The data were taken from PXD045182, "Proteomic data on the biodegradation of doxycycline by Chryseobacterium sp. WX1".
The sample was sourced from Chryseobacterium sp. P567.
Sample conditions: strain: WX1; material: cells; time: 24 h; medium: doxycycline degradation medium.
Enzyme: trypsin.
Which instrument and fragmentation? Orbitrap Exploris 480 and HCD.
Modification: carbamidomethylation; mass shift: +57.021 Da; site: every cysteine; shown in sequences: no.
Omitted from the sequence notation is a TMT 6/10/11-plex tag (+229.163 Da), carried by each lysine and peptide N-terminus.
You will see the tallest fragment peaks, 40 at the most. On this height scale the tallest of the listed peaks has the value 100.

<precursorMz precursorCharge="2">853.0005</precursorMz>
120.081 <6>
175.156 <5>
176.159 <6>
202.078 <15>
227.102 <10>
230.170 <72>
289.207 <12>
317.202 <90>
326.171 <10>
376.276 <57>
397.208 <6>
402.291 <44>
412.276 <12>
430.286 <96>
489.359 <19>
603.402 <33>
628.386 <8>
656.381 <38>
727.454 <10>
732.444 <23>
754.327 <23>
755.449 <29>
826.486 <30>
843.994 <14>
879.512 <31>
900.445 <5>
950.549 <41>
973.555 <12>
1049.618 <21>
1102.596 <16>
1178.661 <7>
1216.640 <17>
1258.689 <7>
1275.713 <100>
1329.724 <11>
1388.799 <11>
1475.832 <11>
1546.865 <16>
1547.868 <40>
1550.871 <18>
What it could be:
#1 SLPEVAFENIK | very strong, 99%
Molecular formula: C73[13C]8H131N15[15N]2O22; Calculated monoisotopic mass: 1703.9864 Da; Precursor mass error: +0.0 ppm; Matched intensity: 87%; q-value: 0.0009; Source protein: 4-hydroxy-tetrahydrodipicolinate reductase (dapB, A0A411DQU4); Protein positions: 49-59; Specificity: one end was not made by the enzyme; Residues whose order the peaks leave open: none
Matched peaks:
* 120.081 = imm F
* 227.102 = int. PE
* 230.170 = tag ion
* 289.207 = a1
* 317.202 = b1
* 326.171 = int. PEV
* 376.276 = y1
* 397.208 = int. PEVA
* 402.291 = a2
* 412.276 = b2-H2O
* 430.286 = b2
* 489.359 = y2
* 603.402 = y3
* 628.386 = a4
* 656.381 = b4
* 727.454 = a5
* 732.444 = y4
* 755.449 = b5
* 826.486 = b6
* 843.994 = prec-H2O++
* 879.512 = y5
* 950.549 = y6
* 973.555 = b7
* 1049.618 = y7
* 1102.596 = b8
* 1178.661 = y8
* 1216.640 = b9
* 1258.689 = y9-NH3
* 1275.713 = y9
* 1329.724 = b10
* 1388.799 = y10